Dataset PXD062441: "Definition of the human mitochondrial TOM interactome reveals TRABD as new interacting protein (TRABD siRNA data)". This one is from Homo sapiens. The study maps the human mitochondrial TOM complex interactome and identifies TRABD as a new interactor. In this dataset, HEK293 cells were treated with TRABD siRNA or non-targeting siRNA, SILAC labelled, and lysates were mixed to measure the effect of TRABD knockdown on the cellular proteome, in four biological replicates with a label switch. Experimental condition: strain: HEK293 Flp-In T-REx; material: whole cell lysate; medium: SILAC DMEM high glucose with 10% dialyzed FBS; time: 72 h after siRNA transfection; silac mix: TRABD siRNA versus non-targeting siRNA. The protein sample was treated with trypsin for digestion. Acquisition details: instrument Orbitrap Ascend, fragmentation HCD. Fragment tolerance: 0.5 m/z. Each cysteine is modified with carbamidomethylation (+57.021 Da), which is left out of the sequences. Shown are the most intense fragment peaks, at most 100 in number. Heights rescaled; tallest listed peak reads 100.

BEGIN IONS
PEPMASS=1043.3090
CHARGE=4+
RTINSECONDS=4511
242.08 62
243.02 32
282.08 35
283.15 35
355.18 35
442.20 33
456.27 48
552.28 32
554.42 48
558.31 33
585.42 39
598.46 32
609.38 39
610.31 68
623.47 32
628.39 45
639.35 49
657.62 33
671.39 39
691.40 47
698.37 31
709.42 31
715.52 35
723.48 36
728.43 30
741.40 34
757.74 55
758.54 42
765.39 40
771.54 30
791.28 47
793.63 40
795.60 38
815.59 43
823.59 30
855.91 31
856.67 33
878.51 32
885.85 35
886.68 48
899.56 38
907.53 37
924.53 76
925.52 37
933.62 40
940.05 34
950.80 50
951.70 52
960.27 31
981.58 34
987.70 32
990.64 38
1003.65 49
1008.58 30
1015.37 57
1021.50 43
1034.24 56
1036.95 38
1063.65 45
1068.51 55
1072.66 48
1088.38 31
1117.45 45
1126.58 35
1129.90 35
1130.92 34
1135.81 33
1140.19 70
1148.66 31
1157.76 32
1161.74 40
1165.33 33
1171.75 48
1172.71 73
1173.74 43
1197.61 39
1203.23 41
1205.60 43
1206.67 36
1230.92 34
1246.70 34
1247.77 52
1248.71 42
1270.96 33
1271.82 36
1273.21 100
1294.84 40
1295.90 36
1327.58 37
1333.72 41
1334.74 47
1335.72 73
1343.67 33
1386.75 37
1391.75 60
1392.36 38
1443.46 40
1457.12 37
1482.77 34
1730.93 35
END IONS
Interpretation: TGK(+8)PLSVELGPGIMGAIFDGIQR(+10)PLSDISSQTQSIYIPR(+10)
Reliability: 0.99
Modifications: a heavy SILAC label on K3, a heavy SILAC label on R23 and a heavy SILAC label on R39
Error: -2.9 ppm
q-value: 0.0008
Protein: V-type proton ATPase catalytic subunit A (ATP6V1A, P38606)
Organism: Homo sapiens
Precursor neutral mass: 4169.207 Da
Annotation: {"y2 +PR(+10)": 282.08, "y4 +YI": 558.31, "y5 +I": 671.39, "y7 +QS": 886.68, "y8 +T": 987.70, "y20 2+": 1140.19, "y21 2+ +D": 1197.61, "y25 2+": 1391.75, "y26 2+ +M": 1457.12, "b7": 691.40, "b9 +EL": 933.62, "b10 +G": 990.64, "b17 2+": 815.59, "y23 2+ or b26 2+": 1327.58}